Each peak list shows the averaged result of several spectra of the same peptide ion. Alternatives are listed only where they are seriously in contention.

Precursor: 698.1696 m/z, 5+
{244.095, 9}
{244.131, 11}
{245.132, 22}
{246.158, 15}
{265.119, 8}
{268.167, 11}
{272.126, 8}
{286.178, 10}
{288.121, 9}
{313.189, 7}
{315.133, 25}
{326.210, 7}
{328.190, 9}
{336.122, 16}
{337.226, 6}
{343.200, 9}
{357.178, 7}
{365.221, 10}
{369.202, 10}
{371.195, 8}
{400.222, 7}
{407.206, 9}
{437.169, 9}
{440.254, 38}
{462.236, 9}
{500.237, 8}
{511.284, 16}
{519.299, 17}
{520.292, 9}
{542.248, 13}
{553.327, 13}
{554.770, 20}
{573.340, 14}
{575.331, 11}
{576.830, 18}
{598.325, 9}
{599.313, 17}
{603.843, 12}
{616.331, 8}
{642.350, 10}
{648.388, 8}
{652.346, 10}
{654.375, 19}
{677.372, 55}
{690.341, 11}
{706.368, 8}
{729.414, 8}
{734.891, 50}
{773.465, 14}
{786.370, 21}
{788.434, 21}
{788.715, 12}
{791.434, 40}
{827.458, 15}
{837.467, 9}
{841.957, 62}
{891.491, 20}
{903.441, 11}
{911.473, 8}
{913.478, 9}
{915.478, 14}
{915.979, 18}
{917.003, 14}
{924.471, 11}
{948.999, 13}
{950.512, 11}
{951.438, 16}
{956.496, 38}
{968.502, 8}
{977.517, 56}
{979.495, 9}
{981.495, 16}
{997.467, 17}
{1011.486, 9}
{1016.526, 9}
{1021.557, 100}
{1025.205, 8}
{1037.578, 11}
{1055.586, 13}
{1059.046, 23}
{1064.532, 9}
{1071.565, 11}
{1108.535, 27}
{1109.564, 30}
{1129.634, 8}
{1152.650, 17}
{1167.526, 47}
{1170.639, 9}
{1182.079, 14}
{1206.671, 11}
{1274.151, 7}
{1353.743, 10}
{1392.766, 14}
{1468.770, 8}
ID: TLAQDILGKTEVTYGDVTLDFGKPFEKLTMR - 99%
Elemental formula: C157H252N38O49S
Bond coverage: 21 of 30
Protein: Lysine--tRNA ligase (lysS, P0A8N3)
Marked peaks:
int. QD	244.095
int. PF	245.132
int. TY	265.119
b3-H2O	268.167
int. GDV	272.126
b3	286.178
int. LAQ	313.189
int. AQD	315.133
int. YGD	336.122
int. QDI	357.178
y3	407.206
int. TYGD	437.169
y8++	511.284
y4	520.292
y9++	575.331
b11-H2O++	576.830
y10++	603.843
b6	642.350
y5	648.388
y11++	677.372
y18+++	706.368
y12++	734.891
y13++	791.434
y14++	841.957
y15++	891.491
y24+++	911.473
y16++	948.999
y17-H2O++	968.502
y17++	977.517
y8	1021.557
y27+++	1025.205
y18++	1059.046
y19++	1109.564
b11-H2O	1152.650
b11	1170.639
y10	1206.671
y22++	1274.151
y11	1353.743
y12	1468.770

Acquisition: Material from Escherichia coli was analysed. These are HCD spectra.